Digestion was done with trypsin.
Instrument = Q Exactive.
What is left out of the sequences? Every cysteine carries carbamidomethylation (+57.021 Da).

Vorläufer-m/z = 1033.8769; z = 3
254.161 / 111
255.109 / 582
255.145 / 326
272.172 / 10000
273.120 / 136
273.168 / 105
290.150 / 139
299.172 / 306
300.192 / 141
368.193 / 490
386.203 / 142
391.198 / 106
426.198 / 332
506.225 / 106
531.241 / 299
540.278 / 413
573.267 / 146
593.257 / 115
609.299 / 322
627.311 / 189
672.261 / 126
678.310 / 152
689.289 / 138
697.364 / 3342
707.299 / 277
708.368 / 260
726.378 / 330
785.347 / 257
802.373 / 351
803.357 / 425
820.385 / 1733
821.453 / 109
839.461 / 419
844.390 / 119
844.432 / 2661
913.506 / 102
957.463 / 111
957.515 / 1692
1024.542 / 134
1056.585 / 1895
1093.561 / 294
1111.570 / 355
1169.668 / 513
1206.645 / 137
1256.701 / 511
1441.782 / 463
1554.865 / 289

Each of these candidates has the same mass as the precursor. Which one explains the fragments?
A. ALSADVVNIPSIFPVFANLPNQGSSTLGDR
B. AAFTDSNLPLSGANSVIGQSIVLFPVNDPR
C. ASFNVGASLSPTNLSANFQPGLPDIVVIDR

Option B: AAFTDSNLPLSGANSVIGQSIVLFPVNDPR.

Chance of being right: 0.99
Fragment assignments: 254.161 [y2-H2O], 255.109 [ANS-H2O internal], 255.145 [y2-NH3], 272.172 [y2], 273.120 [ANS internal], 290.150 [b3], 299.172 [IGQ internal], 300.192 [SVI internal], 386.203 [IGQS internal], 391.198 [b4], 426.198 [PVND internal], 506.225 [b5], 540.278 [PLSGAN internal], 593.257 [b6], 689.289 [b7-H2O], 697.364 [y6], 707.299 [b7], 802.373 [b8-H2O], 803.357 [b8-NH3], 820.385 [b8], 844.432 [y7], 957.515 [y8], 1056.585 [y9], 1169.668 [y10], 1256.701 [y11], 1441.782 [y13], 1554.865 [y14]